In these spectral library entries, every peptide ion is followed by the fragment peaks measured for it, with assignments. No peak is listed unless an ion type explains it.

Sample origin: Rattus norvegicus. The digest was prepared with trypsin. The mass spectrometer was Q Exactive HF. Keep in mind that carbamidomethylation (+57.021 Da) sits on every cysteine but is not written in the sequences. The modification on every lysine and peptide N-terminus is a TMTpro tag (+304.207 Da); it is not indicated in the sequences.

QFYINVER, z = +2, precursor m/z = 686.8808
112.087 Th, 2 <imm. R-NH3>
120.081 Th, 2 <imm. F>
136.076 Th, 7 <imm. Y>
158.093 Th, 3 <y(1)-NH3>
175.119 Th, 27 <y(1)>
287.135 Th, 3 <y(2)-NH3>
304.162 Th, 2 <y(2)>
305.215 Th, 3 <tag ion>
403.230 Th, 3 <y(3)>
405.278 Th, 3 <a(1)>
433.273 Th, 10 <b(1)>
500.247 Th, 5 <y(4)-NH3>
517.273 Th, 4 <y(4)>
552.343 Th, 2 <a(2)>
580.342 Th, 13 <b(2)>
630.357 Th, 4 <y(5)>
678.369 Th, 2 <precursor-NH3 2+>
715.410 Th, 4 <a(3)>
743.405 Th, 22 <b(3)>
793.421 Th, 6 <y(6)>
856.489 Th, 10 <b(4)>
940.489 Th, 13 <y(7)>
970.532 Th, 13 <b(5)>
1069.606 Th, 3 <b(6)>
1372.755 Th, 100 <precursor>
Estimated confidence: high, 99%

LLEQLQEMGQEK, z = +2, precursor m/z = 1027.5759
305.215 Th, 43 <tag ion>
371.192 Th, 6 <int(LEQ)>
390.304 Th, 30 <a(1)>
418.299 Th, 100 <b(1)>
451.320 Th, 63 <y(1)>
503.387 Th, 6 <a(2)>
531.383 Th, 53 <b(2)>
580.362 Th, 39 <y(2)>
632.431 Th, 9 <a(3)>
660.425 Th, 73 <b(3)>
691.394 Th, 7 <y(3)-NH3>
708.421 Th, 17 <y(3)>
760.490 Th, 12 <a(4)>
765.443 Th, 80 <y(4)>
788.484 Th, 97 <b(4)>
873.573 Th, 13 <a(5)>
896.484 Th, 60 <y(5)>
901.568 Th, 75 <b(5)>
1001.627 Th, 7 <a(6)>
1007.516 Th, 12 <y(6)-H2O>
1018.572 Th, 26 <precursor-H2O 2+>
1025.526 Th, 63 <y(6)>
1029.626 Th, 59 <b(6)>
1130.674 Th, 9 <a(7)>
1135.572 Th, 10 <y(7)-H2O>
1136.558 Th, 24 <y(7)-NH3>
1153.585 Th, 60 <y(7)>
1158.669 Th, 83 <b(7)>
1261.715 Th, 6 <a(8)>
1266.669 Th, 43 <y(8)>
1289.710 Th, 46 <b(8)>
1346.732 Th, 22 <b(9)>
1376.717 Th, 6 <y(9)-H2O>
1377.702 Th, 13 <y(9)-NH3>
1394.727 Th, 30 <y(9)>
1474.790 Th, 21 <b(10)>
1505.757 Th, 6 <y(10)-H2O>
1523.771 Th, 30 <y(10)>
1603.833 Th, 26 <b(11)>
1636.855 Th, 37 <y(11)>
Estimated confidence: high, 99%